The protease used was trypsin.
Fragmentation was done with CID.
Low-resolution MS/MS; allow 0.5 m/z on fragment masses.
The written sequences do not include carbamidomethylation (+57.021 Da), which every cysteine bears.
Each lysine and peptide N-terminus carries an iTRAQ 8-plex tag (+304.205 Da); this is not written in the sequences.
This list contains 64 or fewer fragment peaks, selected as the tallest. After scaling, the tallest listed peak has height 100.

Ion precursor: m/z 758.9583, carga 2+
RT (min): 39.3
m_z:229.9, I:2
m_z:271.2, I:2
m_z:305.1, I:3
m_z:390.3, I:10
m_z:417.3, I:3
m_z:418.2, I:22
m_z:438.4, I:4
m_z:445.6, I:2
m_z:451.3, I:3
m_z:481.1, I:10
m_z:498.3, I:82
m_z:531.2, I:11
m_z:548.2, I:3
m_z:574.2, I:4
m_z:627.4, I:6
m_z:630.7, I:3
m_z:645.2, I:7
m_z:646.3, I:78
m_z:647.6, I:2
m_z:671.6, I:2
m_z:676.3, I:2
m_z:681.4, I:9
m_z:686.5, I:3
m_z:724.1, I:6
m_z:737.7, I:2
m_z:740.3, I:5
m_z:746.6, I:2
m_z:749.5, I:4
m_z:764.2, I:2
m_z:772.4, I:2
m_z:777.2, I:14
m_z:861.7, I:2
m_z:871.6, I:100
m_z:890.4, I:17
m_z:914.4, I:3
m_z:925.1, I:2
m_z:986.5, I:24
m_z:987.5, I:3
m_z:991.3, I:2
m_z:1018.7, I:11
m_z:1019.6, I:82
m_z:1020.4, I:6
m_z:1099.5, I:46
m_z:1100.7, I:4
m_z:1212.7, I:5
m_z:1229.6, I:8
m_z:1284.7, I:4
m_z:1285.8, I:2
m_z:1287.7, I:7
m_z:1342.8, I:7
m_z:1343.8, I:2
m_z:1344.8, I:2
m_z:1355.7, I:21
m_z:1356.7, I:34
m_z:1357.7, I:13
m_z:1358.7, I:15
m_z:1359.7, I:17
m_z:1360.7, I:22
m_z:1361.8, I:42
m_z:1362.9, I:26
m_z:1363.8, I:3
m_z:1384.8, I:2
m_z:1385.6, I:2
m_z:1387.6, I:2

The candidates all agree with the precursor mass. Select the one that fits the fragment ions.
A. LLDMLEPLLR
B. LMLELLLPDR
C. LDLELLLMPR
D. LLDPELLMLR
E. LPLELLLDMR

Answer: A (LLDMLEPLLR). The matched b and y ions number 14 for A, 3 for B, 5 for C, 9 for D and 5 for E.

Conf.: 0.99
Fragment ions:
- y(4), 498.3
- y(5), 627.4
- y(6), 740.3
- y(7), 871.6
- y(8), 986.5
- y(9), 1099.5
- b(1), 418.2
- b(2), 531.2
- b(3), 646.3
- b(4), 777.2
- b(5), 890.4
- b(6), 1019.6
- b(8), 1229.6
- b(9), 1342.8
- y(2)-NH3, 271.2
- y(5)-H2O++, 305.1
- a(1), 390.3
- a(4), 749.5
- y(8) iso1, 987.5
- b(6) iso1, 1020.4
- y(9) iso1, 1100.7
- b(9) iso1, 1343.8